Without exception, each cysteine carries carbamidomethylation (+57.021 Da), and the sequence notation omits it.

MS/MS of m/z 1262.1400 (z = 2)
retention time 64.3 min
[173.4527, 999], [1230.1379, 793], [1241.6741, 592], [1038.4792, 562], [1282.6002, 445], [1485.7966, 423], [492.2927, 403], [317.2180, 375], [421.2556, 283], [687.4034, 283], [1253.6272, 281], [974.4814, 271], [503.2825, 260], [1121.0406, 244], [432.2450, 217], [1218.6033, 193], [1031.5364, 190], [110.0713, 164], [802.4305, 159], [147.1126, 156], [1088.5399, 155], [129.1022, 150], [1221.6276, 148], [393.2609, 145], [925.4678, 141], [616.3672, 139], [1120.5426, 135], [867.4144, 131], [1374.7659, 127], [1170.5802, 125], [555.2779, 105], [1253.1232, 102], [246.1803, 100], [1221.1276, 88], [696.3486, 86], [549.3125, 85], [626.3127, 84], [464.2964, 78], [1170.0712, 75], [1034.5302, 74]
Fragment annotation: 147.1126 is y1 +K; 246.1803 is y2 +V; 317.2180 is y3 +A; 432.2450 is y4 +D; 503.2825 is y5 +A; 616.3672 is y6 +L; 687.4034 is y7 +A; 802.4305 is y8 +D; 1031.5364 is y10 +TQ; 1241.6741 is y12 +PL; 1485.7966 is y14 +PF; 1120.5426 is y22(2+); 1170.0712 is y23(2+) +V; 421.2556 is b4; 492.2927 is b5 +A; 549.3125 is b6 +G; 696.3486 is b7 +M[+15.9949]; 867.4144 is b9 +GN; 1038.4792 is b11 +GN; 1282.6002 is b13 +PF; 129.1022 is y1-H2O; 1088.5399 is y22-CH4SO(2+); 974.4814 is b11-CH4SO; 1218.6033 is b13-CH4SO; 393.2609 is a4; 464.2964 is a5; 1230.1379 is p-CH4SO(2+); 1253.1232 is p-H2O(2+); 1253.6272 is p-NH3(2+); 555.2779 is internal-PLTQD; 626.3127 is internal-PLTQDA; 110.0713 is Imm-H; 1121.0406 is y22(2+) isotope; 1170.5802 is y23(2+) isotope
Ranking:
1. AIVHAGM[+15.9949]GNGNPFPLTQDALADAVK [0.99]
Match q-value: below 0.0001
Source protein: L-asparagine amidohydrolase (ansA, A0AA86AQI4)

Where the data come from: Species listed for the study: Sulfurospirillum multivorans and Sulfurospirillum cavolei NBRC 109482. Conditions of this sample: material: cells; extract: crude extract, short SDS gel cleanup. The digest was prepared with trypsin. Spectra from Orbitrap Fusion, fragmentation method HCD.